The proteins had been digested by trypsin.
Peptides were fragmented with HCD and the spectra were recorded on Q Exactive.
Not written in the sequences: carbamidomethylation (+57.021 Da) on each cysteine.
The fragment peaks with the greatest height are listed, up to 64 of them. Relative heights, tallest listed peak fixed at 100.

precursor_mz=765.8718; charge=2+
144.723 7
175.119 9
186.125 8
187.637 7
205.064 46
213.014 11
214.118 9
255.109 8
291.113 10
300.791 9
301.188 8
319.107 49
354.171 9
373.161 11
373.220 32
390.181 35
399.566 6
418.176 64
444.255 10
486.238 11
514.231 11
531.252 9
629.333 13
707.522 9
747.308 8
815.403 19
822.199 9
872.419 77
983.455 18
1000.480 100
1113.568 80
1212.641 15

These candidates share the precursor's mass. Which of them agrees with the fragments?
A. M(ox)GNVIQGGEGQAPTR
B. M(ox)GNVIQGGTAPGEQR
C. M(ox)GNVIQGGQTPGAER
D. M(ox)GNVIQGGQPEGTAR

Final answer: A, M(ox)GNVIQGGEGQAPTR. Matched b and y ions per candidate: 13 for A, 10 for B, 10 for C and 10 for D.

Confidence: firm
Peak identities: y1 at 175.12; y3 at 373.22; y4 at 444.26; y6 at 629.33; y8 at 815.40; y9 at 872.42; y10 at 1000.48; y11 at 1113.57; y12 at 1212.64; b2 at 205.06; b3 at 319.11; b4 at 418.18; b5 at 531.25; y10-NH3 at 983.46; b3-CH4SO at 255.11; b5-NH3 at 514.23; a3 at 291.11; a4 at 390.18; int. NV-CO at 186.13; int. NV at 214.12